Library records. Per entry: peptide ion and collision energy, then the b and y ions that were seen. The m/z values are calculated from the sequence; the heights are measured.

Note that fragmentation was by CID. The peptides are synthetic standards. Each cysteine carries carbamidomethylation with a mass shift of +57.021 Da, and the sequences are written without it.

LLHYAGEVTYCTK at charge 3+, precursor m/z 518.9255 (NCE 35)
(227.175 : 10) [b2] (286.131 : 40) [y4 2+]
(328.182 : 20) [b6 2+] (336.655 : 430) [y5 2+]
(364.234 : 20) [b3] (386.189 : 330) [y6 2+]
(392.703 : 200) [b7 2+] (408.191 : 180) [y3]
(442.237 : 909) [b8 2+] (479.221 : 30) [y8 2+]
(492.761 : 370) [b9 2+] (571.254 : 659) [y4]
(574.293 : 40) [b10 2+] (596.271 : 10) [y10 2+]
(598.335 : 30) [b5] (654.308 : 40) [b11 2+]
(655.356 : 40) [b6] (664.801 : 20) [y11 2+]
(672.302 : 999) [y5] (704.832 : 20) [b12 2+]
(721.343 : 10) [y12 2+] (771.371 : 160) [y6]
(784.399 : 420) [b7] (883.467 : 210) [b8]
(984.515 : 20) [b9]

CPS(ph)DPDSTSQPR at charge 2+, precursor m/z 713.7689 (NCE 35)
(258.091 : 230) [b2] (272.172 : 410) [y2]
(395.688 : 20) [y7 2+] (400.230 : 130) [y3]
(425.089 : 180) [b3] (444.215 : 150) [y8 2+]
(487.262 : 270) [y4] (501.728 : 50) [y9 2+]
(540.116 : 460) [b4] (585.227 : 100) [y10 2+]
(588.310 : 250) [y5] (633.754 : 200) [y11 2+]
(637.169 : 240) [b5] (675.342 : 619) [y6]
(752.196 : 80) [b6] (790.369 : 100) [y7]
(839.228 : 30) [b7] (887.422 : 999) [y8]
(1002.449 : 190) [y9] (1027.307 : 30) [b9]
(1155.366 : 50) [b10] (1169.447 : 60) [y10]
(1252.419 : 20) [b11]

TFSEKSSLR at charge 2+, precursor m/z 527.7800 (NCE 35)
(175.119 : 40) [y1] (249.123 : 180) [b2]
(288.203 : 30) [y2] (295.685 : 50) [y5 2+]
(336.155 : 40) [b3] (360.206 : 10) [y6 2+]
(375.235 : 100) [y3] (403.722 : 959) [y7 2+]
(462.267 : 500) [y4] (465.198 : 60) [b4]
(477.256 : 260) [y8 2+] (590.362 : 390) [y5]
(593.293 : 40) [b5] (680.325 : 30) [b6]
(719.405 : 210) [y6] (806.437 : 999) [y7]
(880.441 : 40) [b8]

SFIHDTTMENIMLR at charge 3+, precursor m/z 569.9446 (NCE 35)
(175.119 : 77) [y1] (288.203 : 192) [y2]
(348.192 : 77) [b3] (388.210 : 77) [y6 2+]
(401.690 : 77) [b7 2+] (419.243 : 999) [y3]
(453.730 : 192) [y7 2+] (467.210 : 154) [b8 2+]
(485.251 : 38) [b4] (504.254 : 38) [y8 2+]
(531.732 : 230) [b9 2+] (532.328 : 461) [y4]
(588.753 : 384) [b10 2+] (645.295 : 884) [b11 2+]
(646.370 : 500) [y5] (701.325 : 77) [b6]
(710.815 : 38) [b12 2+] (737.363 : 115) [y12 2+]
(767.357 : 115) [b13 2+] (775.413 : 269) [y6]
(802.373 : 154) [b7] (906.454 : 38) [y7]
(933.413 : 115) [b8] (1062.456 : 38) [b9]
(1176.499 : 77) [b10]

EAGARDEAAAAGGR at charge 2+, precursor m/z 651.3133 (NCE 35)
(289.162 : 42) [y3] (360.199 : 55) [y4]
(431.236 : 83) [y5] (471.717 : 14) [b10 2+]
(485.247 : 55) [b5] (487.244 : 14) [y10 2+]
(502.273 : 97) [y6] (522.763 : 28) [y11 2+]
(551.273 : 69) [y12 2+] (573.310 : 250) [y7]
(586.792 : 999) [y13 2+] (600.274 : 166) [b6]
(702.353 : 264) [y8] (729.316 : 111) [b7]
(800.353 : 55) [b8] (817.380 : 194) [y9]
(871.390 : 55) [b9] (942.428 : 69) [b10]
(1013.465 : 83) [b11] (1070.486 : 28) [b12]
(1127.508 : 69) [b13]

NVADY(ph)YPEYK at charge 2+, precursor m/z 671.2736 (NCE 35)
(214.119 : 100) [b2] (285.156 : 50) [b3]
(310.176 : 20) [y2] (400.183 : 20) [b4]
(536.271 : 90) [y4] (564.718 : 130) [y8 2+]
(614.252 : 40) [y9 2+] (643.212 : 70) [b5]
(699.335 : 110) [y5] (806.276 : 50) [b6]
(942.365 : 100) [y6] (1032.371 : 20) [b8]
(1057.391 : 290) [y7] (1128.429 : 999) [y8]
(1195.434 : 20) [b9]

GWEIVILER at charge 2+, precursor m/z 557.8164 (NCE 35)
(175.119 : 80) [y1] (244.108 : 559) [b2]
(304.162 : 649) [y2] (373.151 : 410) [b3]
(417.246 : 619) [y3] (436.266 : 50) [y7 2+]
(486.235 : 549) [b4] (529.306 : 40) [y8 2+]
(530.330 : 999) [y4] (585.303 : 679) [b5]
(629.398 : 909) [y5] (698.387 : 529) [b6]
(742.482 : 689) [y6] (811.471 : 689) [b7]
(871.525 : 689) [y7] (940.514 : 180) [b8]

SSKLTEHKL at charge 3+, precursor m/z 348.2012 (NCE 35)
(175.071 : 154) [b2] (199.132 : 307) [y3 2+]
(259.153 : 38) [b5 2+] (260.197 : 154) [y2]
(303.166 : 115) [b3] (314.177 : 154) [y5 2+]
(323.674 : 115) [b6 2+] (370.719 : 346) [y6 2+]
(392.203 : 192) [b7 2+] (397.256 : 538) [y3]
(416.250 : 269) [b4] (434.766 : 845) [y7 2+]
(456.251 : 730) [b8 2+] (478.282 : 999) [y8 2+]
(517.298 : 77) [b5] (526.298 : 115) [y4]
(627.346 : 77) [y5] (646.341 : 115) [b6]

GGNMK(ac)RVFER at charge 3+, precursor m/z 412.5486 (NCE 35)
(175.119 : 30) [y1] (226.119 : 10) [y3 2+]
(229.093 : 80) [b3] (275.653 : 10) [y4 2+]
(304.162 : 110) [y2] (343.674 : 70) [b6 2+]
(353.703 : 519) [y5 2+] (360.134 : 80) [b4]
(393.208 : 390) [b7 2+] (438.756 : 789) [y6 2+]
(451.230 : 320) [y3] (466.742 : 30) [b8 2+]
(504.276 : 789) [y7 2+] (530.239 : 70) [b5]
(531.263 : 40) [b9 2+] (550.298 : 100) [y4]
(561.298 : 999) [y8 2+] (589.809 : 20) [y9 2+]